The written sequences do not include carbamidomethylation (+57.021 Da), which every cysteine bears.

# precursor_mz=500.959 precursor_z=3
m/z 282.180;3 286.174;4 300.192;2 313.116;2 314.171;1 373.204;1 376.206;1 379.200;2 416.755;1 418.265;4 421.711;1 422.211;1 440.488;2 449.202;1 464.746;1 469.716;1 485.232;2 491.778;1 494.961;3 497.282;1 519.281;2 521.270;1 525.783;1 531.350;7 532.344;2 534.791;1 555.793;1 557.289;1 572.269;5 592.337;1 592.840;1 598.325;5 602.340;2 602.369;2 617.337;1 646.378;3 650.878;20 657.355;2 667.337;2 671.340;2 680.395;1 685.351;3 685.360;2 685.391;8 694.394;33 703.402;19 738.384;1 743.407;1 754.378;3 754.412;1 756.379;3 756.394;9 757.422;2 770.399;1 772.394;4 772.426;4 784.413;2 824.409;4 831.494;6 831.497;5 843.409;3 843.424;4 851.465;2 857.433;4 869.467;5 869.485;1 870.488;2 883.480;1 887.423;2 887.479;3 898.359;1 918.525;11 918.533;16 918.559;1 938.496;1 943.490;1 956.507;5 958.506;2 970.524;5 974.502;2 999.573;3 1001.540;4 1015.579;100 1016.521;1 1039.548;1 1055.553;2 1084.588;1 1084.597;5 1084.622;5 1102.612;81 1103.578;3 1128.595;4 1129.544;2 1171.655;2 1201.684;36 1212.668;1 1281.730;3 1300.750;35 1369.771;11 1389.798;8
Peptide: ISVVSPSKGDLSALK
Conf.: 99%
Runners-up: n/a
Matched intensity: 67%; Bonds covered: 11 of 14; Protein's organism: Chryseobacterium nematophagum; Stretches of unproven order: S12-K15
Annotation:
- 282.18: b3-H2O
- 286.17: SVV internal
- 300.19: b3
- 418.27: y4
- 494.96: prec-H2O³⁺
- 531.35: y5
- 592.34: y12-H2O²⁺
- 592.84: y12-H2O²⁺ M+1
- 646.38: y6
- 650.88: y13²⁺
- 685.39: y7-H2O
- 694.39: y14²⁺
- 703.40: y7
- 831.49: y8
- 918.53: y9
- 970.52: b10
- 1015.58: y10
- 1084.60: y11-H2O
- 1102.61: y11
- 1201.68: y12
- 1300.75: y13
- 1369.77: y14-H2O

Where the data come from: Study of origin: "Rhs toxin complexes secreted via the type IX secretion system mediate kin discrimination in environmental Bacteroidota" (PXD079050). organism=Chryseobacterium nematophagum. The sample: material: culture supernatant (secreted proteins); time: overnight culture; extract: TCA precipitation. Digest: trypsin. MS instrument: timsTOF HT.